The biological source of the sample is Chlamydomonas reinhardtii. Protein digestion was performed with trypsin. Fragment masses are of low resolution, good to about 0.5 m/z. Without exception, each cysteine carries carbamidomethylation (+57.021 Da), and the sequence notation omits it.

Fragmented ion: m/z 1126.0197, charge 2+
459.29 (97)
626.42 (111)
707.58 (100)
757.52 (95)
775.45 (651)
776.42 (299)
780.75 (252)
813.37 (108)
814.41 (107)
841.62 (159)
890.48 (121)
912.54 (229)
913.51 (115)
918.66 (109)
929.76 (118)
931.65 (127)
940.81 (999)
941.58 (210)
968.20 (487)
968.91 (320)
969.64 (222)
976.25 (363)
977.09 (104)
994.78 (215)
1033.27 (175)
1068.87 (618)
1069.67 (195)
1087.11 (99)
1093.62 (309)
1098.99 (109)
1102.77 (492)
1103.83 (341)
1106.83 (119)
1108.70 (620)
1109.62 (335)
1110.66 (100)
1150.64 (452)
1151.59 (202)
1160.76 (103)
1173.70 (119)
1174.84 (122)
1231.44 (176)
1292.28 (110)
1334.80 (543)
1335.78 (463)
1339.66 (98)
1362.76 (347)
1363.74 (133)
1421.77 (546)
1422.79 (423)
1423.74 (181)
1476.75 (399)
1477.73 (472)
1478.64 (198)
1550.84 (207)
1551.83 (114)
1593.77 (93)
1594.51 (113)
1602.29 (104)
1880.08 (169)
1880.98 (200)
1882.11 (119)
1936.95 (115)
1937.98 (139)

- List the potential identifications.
  - DANAPTMESPEPVHPSFEAPK: 0.99

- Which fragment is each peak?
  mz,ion
940.81,y17²⁺
775.45,y7
1108.70,y10
1068.87,y20²⁺
1421.77,y13
1334.80,y12
1335.78,y12 M+1
1422.79,y13 M+1
1476.75,b14
976.25,y18²⁺
1109.62,y10 M+1
968.91,b18²⁺
776.42,y7 M+1
912.54,y8
1550.84,y14
1880.98,y17 M+1
1033.27,y19²⁺
1880.08,y17
841.62,y15²⁺
1937.98,b18 M+1
931.65,y17-H2O²⁺
1936.95,b18
913.51,y8 M+1
1551.83,y14 M+1
813.37,b8-NH3
1339.66,b13
757.52,y7-H2O

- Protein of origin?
  Low-CO2 inducible protein LCIB (LciB, Q75NZ2), residues 427 to 447 (shared; other genes: 1).

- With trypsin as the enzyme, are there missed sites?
  The peptide contains none.

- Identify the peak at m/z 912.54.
  The ion at m/z 912.54 is y8, corresponding to the last 8 residues (HPSFEAPK), charge 1+.